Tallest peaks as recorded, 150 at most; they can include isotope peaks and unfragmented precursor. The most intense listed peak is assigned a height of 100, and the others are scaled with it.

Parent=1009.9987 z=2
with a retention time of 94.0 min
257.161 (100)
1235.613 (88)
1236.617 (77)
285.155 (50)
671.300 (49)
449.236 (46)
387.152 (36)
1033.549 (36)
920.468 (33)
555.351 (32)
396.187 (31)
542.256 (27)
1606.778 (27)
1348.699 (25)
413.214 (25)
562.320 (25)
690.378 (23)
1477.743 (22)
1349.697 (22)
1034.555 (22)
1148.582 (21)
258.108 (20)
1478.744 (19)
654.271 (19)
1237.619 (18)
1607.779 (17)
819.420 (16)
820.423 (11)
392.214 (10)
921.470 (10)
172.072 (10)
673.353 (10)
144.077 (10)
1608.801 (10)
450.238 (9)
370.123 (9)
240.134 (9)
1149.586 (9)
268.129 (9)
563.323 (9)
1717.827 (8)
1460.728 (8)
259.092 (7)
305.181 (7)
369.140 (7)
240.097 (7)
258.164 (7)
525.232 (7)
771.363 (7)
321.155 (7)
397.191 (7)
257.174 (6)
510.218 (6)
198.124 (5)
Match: (cam)-NLQEEISDLTEQLGSTGK (50%)
Neutral mass: 2017.983 Da
Fragment annotation: 305.181 is y3 | 392.214 is y4 | 449.236 is y5 | 562.320 is y6 | 690.378 is y7 | 819.420 is y8 | 920.468 is y9 | 1033.549 is y10 | 1148.582 is y11 | 1235.613 is y12 | 1348.699 is y13 | 1477.743 is y14 | 1606.778 is y15 | 172.072 is b1 | 285.155 is b2 | 413.214 is b3 | 542.256 is b4 | 671.300 is b5 | 673.353 is y7-NH3 | 1717.827 is y16-NH3 | 268.129 is b2-NH3 | 396.187 is b3-NH3 | 525.232 is b4-NH3 | 654.271 is b5-NH3 | 144.077 is a1 | 257.161 is a2 | 240.097 is int QE-H2O | 258.108 is int QE | 259.092 is int EE | 369.140 is int QEE-H2O | 387.152 is int QEE | 258.164 is a2 13C | 397.191 is b3-NH3 13C | 450.238 is y5 13C | 563.323 is y6 13C | 820.423 is y8 13C | 921.470 is y9 13C | 1034.555 is y10 13C | 1149.586 is y11 13C | 1236.617 is y12 13C | 1237.619 is y12 13C2 | 1349.697 is y13 13C | 1478.744 is y14 13C | 1607.779 is y15 13C

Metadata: Species of origin: Mus musculus. Conditions of this sample: material: soleus muscle fiber sarcoplasm, laser-microdissected; extract: tryptic digest. Digestion: trypsin. The instrument in this experiment was Q Exactive.